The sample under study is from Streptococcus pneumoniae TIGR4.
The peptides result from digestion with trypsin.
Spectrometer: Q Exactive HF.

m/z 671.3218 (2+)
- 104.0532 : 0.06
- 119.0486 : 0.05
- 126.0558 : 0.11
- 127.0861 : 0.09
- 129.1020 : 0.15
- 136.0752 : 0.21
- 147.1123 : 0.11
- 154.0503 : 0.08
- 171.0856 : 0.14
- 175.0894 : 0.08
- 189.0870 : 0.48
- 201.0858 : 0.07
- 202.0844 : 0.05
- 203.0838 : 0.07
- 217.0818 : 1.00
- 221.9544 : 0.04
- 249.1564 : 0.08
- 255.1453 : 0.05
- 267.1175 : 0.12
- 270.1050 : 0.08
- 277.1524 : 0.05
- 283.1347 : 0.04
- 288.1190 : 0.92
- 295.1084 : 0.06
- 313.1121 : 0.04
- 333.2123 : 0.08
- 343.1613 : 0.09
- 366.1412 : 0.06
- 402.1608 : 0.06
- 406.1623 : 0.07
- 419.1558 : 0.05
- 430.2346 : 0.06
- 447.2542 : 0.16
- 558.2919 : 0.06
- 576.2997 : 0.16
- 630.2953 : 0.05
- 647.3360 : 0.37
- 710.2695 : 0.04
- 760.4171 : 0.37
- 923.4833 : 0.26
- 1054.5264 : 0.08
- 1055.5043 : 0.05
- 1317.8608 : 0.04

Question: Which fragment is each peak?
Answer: 147.1123: y1 +K | 333.2123: y3 +SV | 447.2542: y4 +N | 576.2997: y5 +E | 647.3360: y6 +A | 760.4171: y7 +L | 923.4833: y8 +Y | 1054.5264: y9 +M | 217.0818: b2 +SE | 288.1190: b3 +A | 419.1558: b4 +M | 129.1020: y1-H2O | 430.2346: y4-NH3 | 558.2919: y5-H2O | 270.1050: b3-H2O | 189.0870: a2 | 175.0894: internal AM-CO | 201.0858: internal EA | 203.0838: internal AM | 267.1175: internal MY-CO | 277.1524: internal YL | 295.1084: internal MY | 402.1608: internal AENS | 104.0532: imm(M) | 136.0752: imm(Y)

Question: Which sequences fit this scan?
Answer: SEAMYLAENSVK [very strong]

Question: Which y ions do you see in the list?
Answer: y1, y3, y4, y5, y6, y7, y8 and y9.

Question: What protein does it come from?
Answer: Oligopeptide-binding protein AmiA (amiA, P18791), residues 133 to 144.

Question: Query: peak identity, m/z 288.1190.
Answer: m/z 288.1190 is labelled b3, which refers to the first 3 residues (SEA), charge 1+.

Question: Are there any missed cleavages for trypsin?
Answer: None present.